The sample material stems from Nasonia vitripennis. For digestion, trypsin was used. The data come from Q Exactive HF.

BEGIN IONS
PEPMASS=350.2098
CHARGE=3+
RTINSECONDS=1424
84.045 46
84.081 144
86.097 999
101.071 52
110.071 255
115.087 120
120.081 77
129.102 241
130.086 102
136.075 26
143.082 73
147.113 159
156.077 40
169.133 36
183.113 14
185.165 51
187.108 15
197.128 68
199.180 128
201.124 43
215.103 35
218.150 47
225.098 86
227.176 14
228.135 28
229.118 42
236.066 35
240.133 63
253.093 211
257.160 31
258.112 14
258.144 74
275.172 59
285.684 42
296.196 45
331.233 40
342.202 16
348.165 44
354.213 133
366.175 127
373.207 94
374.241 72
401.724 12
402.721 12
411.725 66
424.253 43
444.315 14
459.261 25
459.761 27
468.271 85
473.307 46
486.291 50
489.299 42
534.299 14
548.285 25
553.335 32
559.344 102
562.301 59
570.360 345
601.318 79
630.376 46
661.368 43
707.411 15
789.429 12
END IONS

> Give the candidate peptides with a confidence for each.
#1 LLDHPVVQK: 99%

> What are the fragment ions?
[(147.113, "y1"), (275.172, "y2"), (374.241, "y3"), (473.307, "y4"), (570.360, "y5"), (285.684, "y5²⁺"), (707.411, "y6"), (354.213, "y6²⁺"), (411.725, "y7²⁺"), (468.271, "y8²⁺"), (227.176, "b2"), (342.202, "b3"), (240.133, "b4²⁺"), (129.102, "y1-H2O"), (130.086, "y1-NH3"), (257.160, "y2-H2O"), (258.144, "y2-NH3"), (553.335, "y5-NH3"), (402.721, "y7-H2O²⁺"), (459.261, "y8-H2O²⁺"), (459.761, "y8-NH3²⁺"), (199.180, "a2"), (169.133, "int(PV-CO)"), (197.128, "int(PV)"), (201.124, "int(LD-CO)"), (225.098, "int(DH-CO)"), (228.135, "int(VQ)"), (229.118, "int(LD)"), (253.093, "int(DH)"), (296.196, "int(PVV)"), (366.175, "int(LDH)"), (424.253, "int(PVVQ)"), (84.045, "imm Q-NH3"), (84.081, "imm K-NH3"), (86.097, "imm L/I"), (101.071, "imm Q"), (110.071, "imm H")]